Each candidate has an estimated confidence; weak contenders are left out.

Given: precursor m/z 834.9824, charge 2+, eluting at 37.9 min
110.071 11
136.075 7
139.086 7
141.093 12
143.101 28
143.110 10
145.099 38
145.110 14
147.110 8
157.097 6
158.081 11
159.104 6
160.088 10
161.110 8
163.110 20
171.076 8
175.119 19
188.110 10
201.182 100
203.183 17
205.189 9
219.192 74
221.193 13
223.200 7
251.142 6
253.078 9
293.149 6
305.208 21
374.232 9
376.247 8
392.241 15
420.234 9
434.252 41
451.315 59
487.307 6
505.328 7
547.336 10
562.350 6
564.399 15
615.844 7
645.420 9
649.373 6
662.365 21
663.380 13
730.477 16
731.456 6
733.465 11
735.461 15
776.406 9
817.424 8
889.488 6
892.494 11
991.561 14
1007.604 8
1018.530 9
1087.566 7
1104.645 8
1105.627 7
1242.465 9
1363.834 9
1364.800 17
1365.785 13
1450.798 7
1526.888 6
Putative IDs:
1. (itraq8)-EIDGGLESIK(itraq8) (0.99)
Mods: an iTRAQ 8-plex tag on the N-terminus and an iTRAQ 8-plex tag on K10
Mass error: -3.2 ppm
Matched intensity: 19%
Bonds covered: 8 of 9
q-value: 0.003
Source protein: Electron transfer flavoprotein subunit beta (C7M84_007743, A0A3R7R0B0)
Residues: 164-173
Protein's organism: Penaeus vannamei
Stretches of unproven order: none
Fragment assignments:
110.071 11 unassigned
136.075 7 unassigned
139.086 7 unassigned
141.093 12 unassigned
143.101 28 unassigned
143.110 10 unassigned
145.099 38 unassigned
145.110 14 unassigned
147.110 8 unassigned
157.097 6 unassigned
158.081 11 unassigned
159.104 6 unassigned
160.088 10 unassigned
161.110 8 unassigned
163.110 20 unassigned
171.076 8 unassigned
175.119 19 unassigned
188.110 10 unassigned
201.182 100 unassigned
203.183 17 unassigned
205.189 9 unassigned
219.192 74 unassigned
221.193 13 unassigned
223.200 7 unassigned
251.142 6 unassigned
253.078 9 unassigned
293.149 6 unassigned
305.208 21 unassigned
374.232 9 unassigned
376.247 8 unassigned
392.241 15 unassigned
420.234 9 unassigned
434.252 41 b1
451.315 59 y1
487.307 6 unassigned
505.328 7 unassigned
547.336 10 b2
562.350 6 unassigned
564.399 15 y2
615.844 7 unassigned
645.420 9 unassigned
649.373 6 unassigned
662.365 21 b3
663.380 13 unassigned
730.477 16 unassigned
731.456 6 unassigned
733.465 11 unassigned
735.461 15 unassigned
776.406 9 b5
817.424 8 unassigned
889.488 6 b6
892.494 11 unassigned
991.561 14 unassigned
1007.604 8 y7
1018.530 9 b7
1087.566 7 unassigned
1104.645 8 unassigned
1105.627 7 unassigned
1242.465 9 unassigned
1363.834 9 unassigned
1364.800 17 unassigned
1365.785 13 unassigned
1450.798 7 unassigned
1526.888 6 unassigned

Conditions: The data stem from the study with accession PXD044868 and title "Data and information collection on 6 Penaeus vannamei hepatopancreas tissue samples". The sample is from Penaeus vannamei. Protease: trypsin. Analysis was carried out on Q Exactive HF.